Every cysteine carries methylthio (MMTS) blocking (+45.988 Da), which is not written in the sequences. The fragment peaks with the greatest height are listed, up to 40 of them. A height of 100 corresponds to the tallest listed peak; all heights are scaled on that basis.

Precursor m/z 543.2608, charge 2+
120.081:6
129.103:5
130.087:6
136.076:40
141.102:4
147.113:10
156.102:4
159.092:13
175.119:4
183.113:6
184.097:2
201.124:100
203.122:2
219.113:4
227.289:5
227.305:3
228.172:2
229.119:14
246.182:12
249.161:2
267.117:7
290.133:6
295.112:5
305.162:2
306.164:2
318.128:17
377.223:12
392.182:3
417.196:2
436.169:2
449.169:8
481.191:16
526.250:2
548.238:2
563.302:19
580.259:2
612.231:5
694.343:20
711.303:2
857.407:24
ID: DLYMWMVK
Match confidence: very strong
Mods: none; Formula: C51H76N10O12S2; Precursor error: -1.4 ppm; Bond coverage: 6 of 7; Observed mass: 1084.507 Da
Peak annotations: y1 147.113, y2 246.182, y3 377.223, y4 563.302, y5 694.343, y6 857.407, b2 229.119, b3 392.182, y1-H2O 129.103, y1-NH3 130.087, y2-H2O 228.172, a2 201.124, int YM-CO 267.117, int MW-CO 290.133, int YM 295.112, int MW 318.128, int WMV 417.196, int MWM 449.169, int YMW 481.191, int MWMV 548.238, int YMWM 612.231, immonium Y 136.076, immonium W 159.092

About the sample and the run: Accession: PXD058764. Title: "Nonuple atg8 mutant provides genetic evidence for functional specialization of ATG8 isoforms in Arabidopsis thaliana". This one is from Arabidopsis thaliana. Conditions of this sample: strain: Col-0; material: seedlings, 7-day-old; extract: streptavidin pull-down of biotinylated proteins, on-bead trypsin digest. Proteolysis was carried out with trypsin. Measured on Orbitrap Exploris 480 (HCD).